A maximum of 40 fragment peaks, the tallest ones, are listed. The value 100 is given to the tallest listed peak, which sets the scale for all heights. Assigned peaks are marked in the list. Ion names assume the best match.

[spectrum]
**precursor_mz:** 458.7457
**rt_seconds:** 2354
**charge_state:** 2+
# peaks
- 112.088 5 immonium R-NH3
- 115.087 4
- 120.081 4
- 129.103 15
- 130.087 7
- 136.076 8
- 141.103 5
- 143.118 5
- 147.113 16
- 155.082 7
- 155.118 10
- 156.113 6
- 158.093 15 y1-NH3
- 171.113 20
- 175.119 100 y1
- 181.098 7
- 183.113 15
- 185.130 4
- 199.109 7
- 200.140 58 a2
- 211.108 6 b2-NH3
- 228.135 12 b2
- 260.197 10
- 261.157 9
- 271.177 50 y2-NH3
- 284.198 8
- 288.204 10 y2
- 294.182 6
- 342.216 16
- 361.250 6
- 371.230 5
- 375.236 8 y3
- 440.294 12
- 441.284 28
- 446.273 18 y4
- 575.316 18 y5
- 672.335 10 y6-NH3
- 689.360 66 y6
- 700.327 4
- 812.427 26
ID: NLNEASLR
Estimated confidence: near certain
Mods: none | Molecular formula: C37H65N13O14 | Monoisotopic mass: 915.4774 Da | Precursor error: -0.6 ppm | Explained intensity: 58% | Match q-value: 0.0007 | Protein: T-complex protein 1 subunit beta (Q2F6C2) | Protein's organism: Bombyx mori | Measured neutral mass: 915.477 Da

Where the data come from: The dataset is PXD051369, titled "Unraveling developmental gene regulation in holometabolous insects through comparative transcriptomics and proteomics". This one is from Bombyx mori. Conditions of this sample: material: whole animal; time: pupa, day 3 post-pupation; stage: pupa. The protease used was trypsin. Run on Orbitrap Exploris 480, fragmented with HCD.